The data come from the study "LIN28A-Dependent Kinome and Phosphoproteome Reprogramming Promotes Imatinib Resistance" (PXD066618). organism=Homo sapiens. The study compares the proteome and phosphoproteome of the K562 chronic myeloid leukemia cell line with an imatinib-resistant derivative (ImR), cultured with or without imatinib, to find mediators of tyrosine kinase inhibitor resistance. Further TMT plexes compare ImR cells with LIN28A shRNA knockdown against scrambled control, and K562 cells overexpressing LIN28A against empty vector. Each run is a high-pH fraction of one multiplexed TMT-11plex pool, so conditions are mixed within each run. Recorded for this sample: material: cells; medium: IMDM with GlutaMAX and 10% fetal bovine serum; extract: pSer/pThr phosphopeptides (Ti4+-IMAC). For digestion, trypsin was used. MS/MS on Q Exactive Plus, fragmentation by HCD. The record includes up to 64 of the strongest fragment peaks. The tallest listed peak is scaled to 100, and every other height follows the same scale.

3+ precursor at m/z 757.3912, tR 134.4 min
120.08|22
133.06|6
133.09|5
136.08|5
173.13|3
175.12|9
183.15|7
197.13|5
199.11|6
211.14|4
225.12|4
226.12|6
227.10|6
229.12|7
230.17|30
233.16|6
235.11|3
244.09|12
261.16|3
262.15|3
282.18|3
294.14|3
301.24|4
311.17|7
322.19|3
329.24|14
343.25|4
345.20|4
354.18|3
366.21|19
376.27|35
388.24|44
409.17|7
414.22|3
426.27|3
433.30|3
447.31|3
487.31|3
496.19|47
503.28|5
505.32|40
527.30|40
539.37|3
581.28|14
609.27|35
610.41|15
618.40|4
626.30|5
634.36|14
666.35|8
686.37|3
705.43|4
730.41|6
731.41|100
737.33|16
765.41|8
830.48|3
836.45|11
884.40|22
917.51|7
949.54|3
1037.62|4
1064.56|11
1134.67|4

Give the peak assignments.
y1: 376.27
y2: 505.32
y3: 634.36
y4: 731.41
y4(2+): 366.21
y5: 830.48
y6: 917.51
b1: 345.20
b2: 496.19
b3: 609.27
b4: 737.33
b5: 884.40
y2-H2O: 487.31
a3: 581.28
internal VP: 197.13
internal PE-CO: 199.11
internal PE: 227.10
internal ID: 229.12
internal FI-CO: 233.16
internal DQ: 244.09
internal FI: 261.16
imm F: 120.08
cleaved tag: 230.17

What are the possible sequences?
* (tmt)-DC(triox)LQFIDQLSVPEEK(tmt): highly likely

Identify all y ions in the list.
y1, y2, y3, y4, y5 and y6.

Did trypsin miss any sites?
No site was missed.

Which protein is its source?
TBC1 domain family member 23 (TBC1D23, Q9NUY8), residues 85 to 99.

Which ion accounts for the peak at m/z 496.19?
m/z 496.19 is assigned as b2, that is, the first 2 residues (DC), charge 1+.